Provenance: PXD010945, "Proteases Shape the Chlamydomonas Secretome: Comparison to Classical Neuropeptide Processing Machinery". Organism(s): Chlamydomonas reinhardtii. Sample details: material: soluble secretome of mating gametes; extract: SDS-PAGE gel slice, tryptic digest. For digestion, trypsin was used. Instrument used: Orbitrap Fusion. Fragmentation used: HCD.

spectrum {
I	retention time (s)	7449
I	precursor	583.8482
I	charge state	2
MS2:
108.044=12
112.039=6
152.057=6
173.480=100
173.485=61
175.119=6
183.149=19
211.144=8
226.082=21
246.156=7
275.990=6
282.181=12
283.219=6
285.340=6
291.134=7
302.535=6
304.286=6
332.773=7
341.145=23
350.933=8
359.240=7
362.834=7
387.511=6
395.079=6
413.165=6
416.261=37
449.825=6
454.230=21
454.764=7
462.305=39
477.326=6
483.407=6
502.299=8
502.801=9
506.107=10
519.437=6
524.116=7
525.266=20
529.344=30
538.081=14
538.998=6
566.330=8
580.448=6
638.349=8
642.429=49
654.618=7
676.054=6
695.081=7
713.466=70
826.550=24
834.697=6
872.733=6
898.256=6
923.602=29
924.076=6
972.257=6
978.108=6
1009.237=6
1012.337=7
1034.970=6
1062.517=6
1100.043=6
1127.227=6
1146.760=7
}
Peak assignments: 175.119: y1 +R, 246.156: y2 +A, 359.240: y3 +L, 416.261: y4 +G, 529.344: y5 +L, 642.429: y6 +L, 713.466: y7 +A, 826.550: y8 +L, 923.602: y9 +P, 462.305: y9^2+, 341.145: b3 +[Acetyl]-SNP, 454.230: b4 +L, 525.266: b5 +A, 638.349: b6 +L, 226.082: b2-18, 183.149: internal-PL-28, 211.144: internal-PL, 282.181: internal-PLA
Rank 1: [Acetyl]-SNPLALLGLAR
Confidence: 0.99
Runners-up: none close
Theoretical neutral mass: 1165.6819 Da
Mass error: -0.1 ppm
Share of listed intensity explained: 48%
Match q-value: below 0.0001
From protein: Uncharacterized protein (CHLRE_05g248100v5, A0A2K3DS08)
Location: 2-12
Organism: Chlamydomonas reinhardtii